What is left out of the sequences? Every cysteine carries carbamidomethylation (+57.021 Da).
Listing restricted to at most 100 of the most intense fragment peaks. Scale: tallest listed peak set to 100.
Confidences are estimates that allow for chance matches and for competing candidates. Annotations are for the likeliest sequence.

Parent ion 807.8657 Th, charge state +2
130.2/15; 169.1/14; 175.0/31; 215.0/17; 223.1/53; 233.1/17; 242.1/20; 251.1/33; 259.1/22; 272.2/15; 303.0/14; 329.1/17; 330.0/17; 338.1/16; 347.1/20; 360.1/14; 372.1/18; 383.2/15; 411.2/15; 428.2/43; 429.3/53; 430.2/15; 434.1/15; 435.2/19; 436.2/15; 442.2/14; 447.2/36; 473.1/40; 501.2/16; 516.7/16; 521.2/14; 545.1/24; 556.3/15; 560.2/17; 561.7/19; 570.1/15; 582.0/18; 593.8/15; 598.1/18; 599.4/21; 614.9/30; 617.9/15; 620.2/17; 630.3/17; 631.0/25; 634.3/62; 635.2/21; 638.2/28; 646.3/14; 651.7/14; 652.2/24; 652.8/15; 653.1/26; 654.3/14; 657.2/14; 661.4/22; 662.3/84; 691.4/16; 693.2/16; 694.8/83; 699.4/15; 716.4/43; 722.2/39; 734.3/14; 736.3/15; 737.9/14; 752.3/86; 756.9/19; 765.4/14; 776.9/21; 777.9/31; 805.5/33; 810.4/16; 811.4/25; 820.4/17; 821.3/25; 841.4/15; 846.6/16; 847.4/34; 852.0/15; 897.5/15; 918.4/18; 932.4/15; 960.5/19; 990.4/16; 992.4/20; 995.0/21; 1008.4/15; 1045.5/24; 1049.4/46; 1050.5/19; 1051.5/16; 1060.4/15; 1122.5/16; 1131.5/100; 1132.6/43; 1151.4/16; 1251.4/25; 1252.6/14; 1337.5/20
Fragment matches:
y1 175.0
a2 223.1
b2-H2O 233.1
b2 251.1
b4-H2O 447.2
y3 521.2
y4 634.3
y4 iso1 635.2
b7-H2O 662.3
y6 820.4
y7-NH3 918.4
y8 992.4
y9 1049.4
y9 iso1 1050.5
y11 1251.4
y11 iso1 1252.6
Sequences that fit: {"SYLTTGGDADICWR": "confident, 99%"}
Elemental formula: C69H103N19O24S
Share of listed intensity explained: 21%
Cleavages seen: 8 of 13

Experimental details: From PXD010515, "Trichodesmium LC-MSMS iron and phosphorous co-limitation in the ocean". Organism of origin: Trichodesmium erythraeum IMS101. The sample: strain: IMS101. Protein digestion was performed with trypsin. Instrument used: Orbitrap Fusion. Fragment tolerance: 0.5 m/z.